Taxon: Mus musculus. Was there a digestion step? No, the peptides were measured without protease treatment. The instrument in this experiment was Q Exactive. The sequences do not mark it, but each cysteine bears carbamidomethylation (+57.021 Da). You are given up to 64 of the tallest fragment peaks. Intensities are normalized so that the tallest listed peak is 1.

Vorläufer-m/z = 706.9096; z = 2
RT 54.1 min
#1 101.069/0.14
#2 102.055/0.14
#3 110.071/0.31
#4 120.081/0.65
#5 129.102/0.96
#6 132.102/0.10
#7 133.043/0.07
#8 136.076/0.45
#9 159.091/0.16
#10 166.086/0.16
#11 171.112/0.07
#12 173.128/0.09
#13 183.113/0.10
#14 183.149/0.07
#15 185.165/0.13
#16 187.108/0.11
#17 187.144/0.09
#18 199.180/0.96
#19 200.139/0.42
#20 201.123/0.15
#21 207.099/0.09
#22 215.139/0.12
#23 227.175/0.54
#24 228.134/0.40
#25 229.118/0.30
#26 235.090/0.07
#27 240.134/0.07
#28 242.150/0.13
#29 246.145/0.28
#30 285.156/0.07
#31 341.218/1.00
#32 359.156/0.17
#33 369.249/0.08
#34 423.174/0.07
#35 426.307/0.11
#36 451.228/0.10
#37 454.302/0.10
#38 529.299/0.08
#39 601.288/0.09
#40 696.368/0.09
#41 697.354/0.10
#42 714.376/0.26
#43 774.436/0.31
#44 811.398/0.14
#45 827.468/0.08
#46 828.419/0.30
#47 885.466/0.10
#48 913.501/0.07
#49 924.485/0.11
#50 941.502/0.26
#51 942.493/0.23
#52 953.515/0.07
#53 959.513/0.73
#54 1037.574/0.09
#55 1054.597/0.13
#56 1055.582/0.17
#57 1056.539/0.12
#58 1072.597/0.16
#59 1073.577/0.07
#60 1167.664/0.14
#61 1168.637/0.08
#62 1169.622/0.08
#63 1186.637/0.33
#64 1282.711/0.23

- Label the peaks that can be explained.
  132.10 y1+, 246.15 y2+, 774.44 y7+, 959.51 y9+, 1072.60 y10+, 1186.64 y11+, 227.18 b2+, 341.22 b3+, 454.30 b4+, 1054.60 b10+, 1167.66 b11+, 228.13 y2-H2O+, 229.12 y2-NH3+, 885.47 y8-NH3+, 941.50 y9-H2O+, 942.49 y9-NH3+, 1055.58 y10-NH3+, 1168.64 y11-H2O+, 1169.62 y11-NH3+, 1282.71 y12-NH3+, 199.18 a2+, 426.31 a4+, 171.11 LG internal, 187.14 TL-CO internal, 215.14 TL internal, 285.16 NLG internal, 101.07 imm(Q), 102.06 imm(E)

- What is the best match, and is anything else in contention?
  LINLGQGKETLNL, secure

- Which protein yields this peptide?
  Galectin-2 (Lgals2, Q9CQW5), residues 32 to 44.

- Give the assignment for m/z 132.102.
  The peak at m/z 132.102 is y1+: the last residue (L), charge 1+.